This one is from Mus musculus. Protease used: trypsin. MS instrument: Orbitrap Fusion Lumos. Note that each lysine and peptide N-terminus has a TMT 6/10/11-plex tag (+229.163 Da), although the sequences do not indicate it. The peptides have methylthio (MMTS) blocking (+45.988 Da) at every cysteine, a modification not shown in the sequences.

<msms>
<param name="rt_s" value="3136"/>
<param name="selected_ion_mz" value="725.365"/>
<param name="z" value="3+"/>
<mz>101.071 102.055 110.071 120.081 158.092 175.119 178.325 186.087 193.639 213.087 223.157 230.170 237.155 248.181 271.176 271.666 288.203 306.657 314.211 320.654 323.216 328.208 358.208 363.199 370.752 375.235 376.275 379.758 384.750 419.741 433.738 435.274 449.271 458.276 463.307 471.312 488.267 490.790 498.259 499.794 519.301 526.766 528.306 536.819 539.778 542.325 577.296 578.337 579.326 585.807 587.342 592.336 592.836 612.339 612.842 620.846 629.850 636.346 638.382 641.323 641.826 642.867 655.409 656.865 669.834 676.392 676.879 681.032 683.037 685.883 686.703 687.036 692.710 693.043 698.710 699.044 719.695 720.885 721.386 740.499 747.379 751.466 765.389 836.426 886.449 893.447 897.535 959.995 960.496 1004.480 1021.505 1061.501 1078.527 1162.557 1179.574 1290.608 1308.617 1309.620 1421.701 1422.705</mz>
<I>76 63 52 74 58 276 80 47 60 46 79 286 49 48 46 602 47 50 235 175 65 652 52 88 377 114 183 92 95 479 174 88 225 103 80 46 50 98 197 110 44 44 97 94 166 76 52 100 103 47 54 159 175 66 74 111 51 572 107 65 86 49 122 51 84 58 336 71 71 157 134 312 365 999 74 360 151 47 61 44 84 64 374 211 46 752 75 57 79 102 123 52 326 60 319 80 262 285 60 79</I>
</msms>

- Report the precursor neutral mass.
  By the relation M = (m/z − 1.00728) × 3, M is 2173.073 Da.

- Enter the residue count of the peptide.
  A total of 18 residues.

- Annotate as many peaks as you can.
  y9 at 893.447; b4-H3PO4^2 at 328.208; b3-H3PO4^2 at 271.666; y6 at 636.346; y7 at 765.389; p-H3PO4^3 at 692.710; y11 at 1078.527; y12 at 1179.574; whole tag at 230.170; y13 isotope at 1309.620; y1 at 175.119; y13 at 1308.617; b6-H3PO4^2 at 449.271; y8 at 836.426; b6^2 at 498.259; b3^2 at 320.654; b9-H3PO4^2 isotope at 592.836; b5^2 at 433.738; b9-H3PO4^2 at 592.336; p-NH3^3 at 719.695; y10 at 1021.505; b4-H3PO4 at 655.409; y3 at 375.235; b10-H3PO4^2 at 620.846; b7-H3PO4^2 at 499.794; y5 at 579.326; y10-NH3 at 1004.480; b8-H3PO4^2 at 528.306; b5-H3PO4^2 at 384.750; b9^2 isotope at 641.826; b10^2 at 669.834; y7-H2O at 747.379; y13-H2O at 1290.608; y14 isotope at 1422.705; b3-H3PO4 at 542.325; imm(Q) at 101.071; b6-H3PO4 at 897.535; imm(F) at 120.081; b9^2 at 641.323; imm(E) at 102.055; b12-H3PO4^2 isotope at 721.386; b1^2 at 193.639; y12-NH3 at 1162.557; y14 at 1421.701; y1-NH3 at 158.092; y11-NH3 at 1061.501; y3-NH3 at 358.208; b8^2 at 577.296; b2^2 at 237.155; b12-H3PO4^2 at 720.885; y2 at 288.203; internal GQ at 186.087; y2-NH3 at 271.176

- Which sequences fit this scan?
  RSS[+79.9663]LIETGQGAEGGFSLR, 95% / RS[+79.9663]SLIETGQGAEGGFSLR, 5%
The peaks do not settle the modification site.

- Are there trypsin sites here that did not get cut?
  Missed cleavages: 1; C-terminal to R1.

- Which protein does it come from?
  Regulator of G-protein signaling 3 (Rgs3, Q9DC04), residues 684 to 701.

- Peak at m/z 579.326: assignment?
  m/z 579.326 = y5; the last 5 residues (GFSLR), charge 1+.

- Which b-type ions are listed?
  b1, b2, b3, b5, b6, b8, b9 and b10.